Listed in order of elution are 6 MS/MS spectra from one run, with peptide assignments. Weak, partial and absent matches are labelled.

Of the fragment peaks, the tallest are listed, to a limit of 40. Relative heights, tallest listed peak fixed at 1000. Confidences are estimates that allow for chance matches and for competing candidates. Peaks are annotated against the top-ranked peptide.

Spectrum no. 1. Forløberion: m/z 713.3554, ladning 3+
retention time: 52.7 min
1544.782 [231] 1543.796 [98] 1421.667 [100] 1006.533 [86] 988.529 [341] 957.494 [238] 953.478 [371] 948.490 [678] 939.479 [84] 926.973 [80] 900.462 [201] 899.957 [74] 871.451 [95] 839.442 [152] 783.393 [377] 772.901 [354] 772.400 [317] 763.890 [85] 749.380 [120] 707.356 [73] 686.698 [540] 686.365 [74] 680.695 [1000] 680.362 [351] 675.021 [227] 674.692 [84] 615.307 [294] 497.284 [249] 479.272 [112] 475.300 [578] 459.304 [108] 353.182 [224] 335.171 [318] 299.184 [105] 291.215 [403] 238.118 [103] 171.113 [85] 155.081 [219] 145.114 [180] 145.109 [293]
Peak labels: 145.109 (intact tag) | 155.081 (int. GP) | 291.215 (y1) | 299.184 (b2) | 353.182 (int. GPTP) | 475.300 (y3) | 479.272 (b4-H2O) | 497.284 (b4) | 680.362 (y13-H3PO4^2) | 680.695 (precursor-H3PO4^3) | 707.356 (precursor-H2O^3) | 772.400 (y15-H3PO4^2) | 772.901 (y15-H3PO4^2 M+1) | 783.393 (b16-H3PO4^2) | 839.442 (b8) | 871.451 (y17-H3PO4^2) | 899.957 (y18-H3PO4^2) | 953.478 (b9) | 988.529 (y9-H3PO4) | 1543.796 (y15-H3PO4)
Shortlist:
1. [iTRAQ4plex]-PGPTPSGTNVGSSGRS[Phospho]PSK[iTRAQ4plex] (0.95)

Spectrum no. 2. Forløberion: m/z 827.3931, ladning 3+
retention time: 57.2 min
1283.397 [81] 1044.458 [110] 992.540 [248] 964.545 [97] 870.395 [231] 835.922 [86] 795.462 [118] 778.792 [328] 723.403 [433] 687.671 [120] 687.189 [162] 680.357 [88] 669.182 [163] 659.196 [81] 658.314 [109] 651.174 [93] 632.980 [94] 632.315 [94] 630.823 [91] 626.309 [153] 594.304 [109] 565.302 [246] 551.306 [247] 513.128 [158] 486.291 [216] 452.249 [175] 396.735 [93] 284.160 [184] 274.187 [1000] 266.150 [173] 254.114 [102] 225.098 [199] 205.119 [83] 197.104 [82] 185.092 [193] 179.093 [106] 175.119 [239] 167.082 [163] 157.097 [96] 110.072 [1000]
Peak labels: 110.072 (immonium H) | 205.119 (y2) | 266.150 (int. PSV-H2O) | 284.160 (int. PSV) | 486.291 (b3) | 565.302 (b10-H3PO4^2) | 630.823 (b11-H3PO4^2) | 680.357 (b12-H3PO4^2) | 723.403 (b6-H3PO4) | 835.922 (b15-H3PO4^2) | 992.540 (b9-H3PO4)
Shortlist:
1. [iTRAQ4plex]-RGQPAS[Phospho]PTAHMVSHSHSPSVVS (0.85)

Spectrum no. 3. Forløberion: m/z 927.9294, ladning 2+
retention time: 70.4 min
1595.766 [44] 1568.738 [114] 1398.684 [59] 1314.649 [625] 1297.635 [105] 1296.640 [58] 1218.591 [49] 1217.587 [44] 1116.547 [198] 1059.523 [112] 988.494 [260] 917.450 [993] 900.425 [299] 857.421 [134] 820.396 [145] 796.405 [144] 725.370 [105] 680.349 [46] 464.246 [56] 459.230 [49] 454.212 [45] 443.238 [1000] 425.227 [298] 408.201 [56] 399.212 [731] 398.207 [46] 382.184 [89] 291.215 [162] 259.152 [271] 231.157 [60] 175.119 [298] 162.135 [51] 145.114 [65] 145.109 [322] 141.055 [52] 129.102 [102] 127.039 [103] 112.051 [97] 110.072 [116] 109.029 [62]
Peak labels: 145.109 (intact tag) | 175.119 (y1) | 231.157 (a1) | 259.152 (b1) | 443.238 (b3-H3PO4) | 454.212 (int. PPAGM) | 459.230 (y9^2) | 464.246 (y4) | 820.396 (y8) | 900.425 (y9-NH3) | 917.450 (y9) | 988.494 (y10) | 1059.523 (y11) | 1116.547 (y12) | 1217.587 (y13) | 1218.591 (y13 M+1) | 1296.640 (y14-H2O) | 1297.635 (y14-NH3) | 1314.649 (y14)
Shortlist:
1. [iTRAQ4plex]-NTT[Phospho]PTGAAPPAGMTSTR (0.90)
2. [iTRAQ4plex]-NT[Phospho]TPTGAAPPAGMTSTR (0.10)
Positional isomers that this scan does not fully resolve.

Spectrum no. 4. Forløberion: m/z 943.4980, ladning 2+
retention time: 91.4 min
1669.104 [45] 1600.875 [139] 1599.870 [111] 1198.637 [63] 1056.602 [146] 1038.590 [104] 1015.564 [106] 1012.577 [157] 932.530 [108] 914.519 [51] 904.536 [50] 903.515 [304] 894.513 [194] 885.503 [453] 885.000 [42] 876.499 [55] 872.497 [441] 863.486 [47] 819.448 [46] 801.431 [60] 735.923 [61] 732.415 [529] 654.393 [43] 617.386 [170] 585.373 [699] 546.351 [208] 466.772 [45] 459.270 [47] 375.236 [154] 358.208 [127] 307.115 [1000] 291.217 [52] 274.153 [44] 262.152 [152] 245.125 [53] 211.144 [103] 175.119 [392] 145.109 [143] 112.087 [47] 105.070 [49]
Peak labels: 112.087 (immonium R-NH3) | 145.109 (intact tag) | 175.119 (y1) | 211.144 (int. PI) | 245.125 (y2-NH3) | 262.152 (y2) | 274.153 (b1) | 358.208 (y3-NH3) | 375.236 (y3) | 459.270 (int. K[iTRAQ4plex]AD) | 546.351 (b2) | 585.373 (y5) | 617.386 (b3) | 654.393 (y6-H3PO4) | 732.415 (b4) | 801.431 (b5-H2O) | 819.448 (b5) | 894.513 (precursor-H3PO4^2) | 904.536 (a6) | 914.519 (b6-H2O) | 932.530 (b6) | 1015.564 (b7-H2O) | 1056.602 (y10-H3PO4)
Shortlist:
1. [iTRAQ4plex]-EK[iTRAQ4plex]ADSLTTS[Phospho]PILSR (0.98)

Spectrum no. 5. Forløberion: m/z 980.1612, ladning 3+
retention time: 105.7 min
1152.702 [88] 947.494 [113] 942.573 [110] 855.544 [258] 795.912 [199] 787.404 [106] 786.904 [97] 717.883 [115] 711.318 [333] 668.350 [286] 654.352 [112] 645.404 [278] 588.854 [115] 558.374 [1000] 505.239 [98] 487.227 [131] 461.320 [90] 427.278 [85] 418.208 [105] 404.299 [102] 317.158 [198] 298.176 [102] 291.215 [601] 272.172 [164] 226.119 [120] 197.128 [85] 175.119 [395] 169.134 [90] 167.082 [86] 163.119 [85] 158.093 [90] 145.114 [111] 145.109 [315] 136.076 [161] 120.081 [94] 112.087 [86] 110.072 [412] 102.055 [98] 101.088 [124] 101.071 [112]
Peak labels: 110.072 (immonium H) | 145.109 (intact tag) | 291.215 (y1) | 298.176 (int. PLS) | 317.158 (b2) | 404.299 (y2) | 418.208 (b3) | 427.278 (int. PGK[iTRAQ4plex]) | 461.320 (y3) | 487.227 (b4-H2O) | 505.239 (b4) | 558.374 (y4) | 645.404 (y5) | 668.350 (b11-H3PO4^2) | 711.318 (b6-H3PO4) | 717.883 (b12-H3PO4^2) | 855.544 (y7) | 942.573 (y8) | 947.494 (precursor-H3PO4^3) | 1152.702 (y10)
Shortlist:
1. [iTRAQ4plex]-GDTSHS[Phospho]PTPGK[iTRAQ4plex]VSS[Phospho]PLSPLSPGIK[iTRAQ4plex] (0.75)
2. [iTRAQ4plex]-GDTSHS[Phospho]PTPGK[iTRAQ4plex]VS[Phospho]SPLSPLSPGIK[iTRAQ4plex] (0.15)
Positional isomers that this scan does not fully resolve.

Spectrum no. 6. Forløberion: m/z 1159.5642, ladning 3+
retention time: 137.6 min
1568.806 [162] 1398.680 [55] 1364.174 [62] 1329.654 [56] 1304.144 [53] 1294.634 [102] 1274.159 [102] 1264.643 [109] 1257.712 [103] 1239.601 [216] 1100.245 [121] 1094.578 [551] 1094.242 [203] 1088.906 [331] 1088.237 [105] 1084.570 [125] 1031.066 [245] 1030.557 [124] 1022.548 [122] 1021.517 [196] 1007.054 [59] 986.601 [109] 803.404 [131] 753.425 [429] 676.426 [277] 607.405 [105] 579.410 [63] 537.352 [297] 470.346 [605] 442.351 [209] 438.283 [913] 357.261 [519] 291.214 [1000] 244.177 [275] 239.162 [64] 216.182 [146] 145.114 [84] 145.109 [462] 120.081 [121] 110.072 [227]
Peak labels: 110.072 (immonium H) | 120.081 (immonium F) | 145.109 (intact tag) | 216.182 (a1) | 244.177 (b1) | 291.214 (y1) | 357.261 (b2) | 438.283 (y2) | 442.351 (a3) | 470.346 (b3) | 537.352 (y3) | 579.410 (a4) | 607.405 (b4) | 676.426 (b5-H3PO4) | 753.425 (y5) | 986.601 (b8-H3PO4) | 1021.517 (y16^2) | 1084.570 (b8)
Shortlist:
1. [iTRAQ4plex]-VLLHS[Phospho]PGRPSS[Phospho]PRFSSLDLEEDSEVFK[iTRAQ4plex] (0.60)
2. [iTRAQ4plex]-VLLHS[Phospho]PGRPSSPRFS[Phospho]SLDLEEDSEVFK[iTRAQ4plex] (0.10)
3. [iTRAQ4plex]-VLLHS[Phospho]PGRPSSPRFSS[Phospho]LDLEEDSEVFK[iTRAQ4plex] (0.10)
4. [iTRAQ4plex]-VLLHS[Phospho]PGRPS[Phospho]SPRFSSLDLEEDSEVFK[iTRAQ4plex] (0.05)
Positional isomers that this scan does not fully resolve.

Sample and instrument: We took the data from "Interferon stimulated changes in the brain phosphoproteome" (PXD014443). The sample is from Mus musculus. The sample: material: primary astrocytes; extract: singly phosphorylated peptides; fraction: 2. The protein sample was treated with trypsin for digestion. Mass spectrometer: Q Exactive.